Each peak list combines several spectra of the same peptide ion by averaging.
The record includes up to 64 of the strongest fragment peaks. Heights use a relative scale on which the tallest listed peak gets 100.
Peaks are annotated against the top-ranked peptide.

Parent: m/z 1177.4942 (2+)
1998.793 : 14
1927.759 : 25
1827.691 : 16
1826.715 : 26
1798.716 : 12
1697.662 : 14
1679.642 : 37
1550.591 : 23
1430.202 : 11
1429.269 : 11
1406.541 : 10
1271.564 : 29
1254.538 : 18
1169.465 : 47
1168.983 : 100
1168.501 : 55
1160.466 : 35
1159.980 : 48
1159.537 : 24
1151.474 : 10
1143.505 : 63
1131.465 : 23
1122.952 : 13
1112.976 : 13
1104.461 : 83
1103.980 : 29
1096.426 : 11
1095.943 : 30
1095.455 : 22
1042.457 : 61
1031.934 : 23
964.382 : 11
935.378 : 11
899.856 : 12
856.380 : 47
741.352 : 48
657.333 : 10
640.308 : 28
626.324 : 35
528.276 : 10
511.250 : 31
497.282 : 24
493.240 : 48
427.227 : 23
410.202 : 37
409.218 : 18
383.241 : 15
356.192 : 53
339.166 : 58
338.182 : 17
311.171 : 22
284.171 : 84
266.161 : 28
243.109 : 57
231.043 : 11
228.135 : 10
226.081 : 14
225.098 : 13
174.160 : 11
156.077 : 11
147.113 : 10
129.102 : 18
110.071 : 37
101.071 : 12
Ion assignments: y1 at 147.113, y2 at 284.171, y3 at 383.241, y4 at 497.282, y5 at 626.324, y6 at 741.352, y7 at 856.380, y8 at 1042.457, y9 at 1143.505, y10 at 1271.564, y11 at 1679.642, y12 at 1826.715, y13 at 1927.759, y13(2+) at 964.382, y14 at 1998.793, b2 at 243.109, b3 at 356.192, b4 at 427.227, b5 at 528.276, y1-H2O at 129.102, y2-H2O at 266.161, y10-NH3 at 1254.538, b2-H2O at 225.098, b2-NH3 at 226.081, b3-H2O at 338.182, b3-NH3 at 339.166, b4-H2O at 409.218, b4-NH3 at 410.202, b5-NH3 at 511.250, b6-H2O at 657.333, a1 at 101.071, prec-NH3(2+) at 1168.983, internal NL at 228.135, imm H at 110.071, y12+i at 1827.691
Best hit: QNLATFC[+305.0682]QTWDDENVHK
Posterior probability: 0.99
Mods: glutathionylation on C7
Stretches of unproven order: Q1-N2

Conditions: The sample was sourced from Escherichia coli. MS2 fragmentation method: HCD.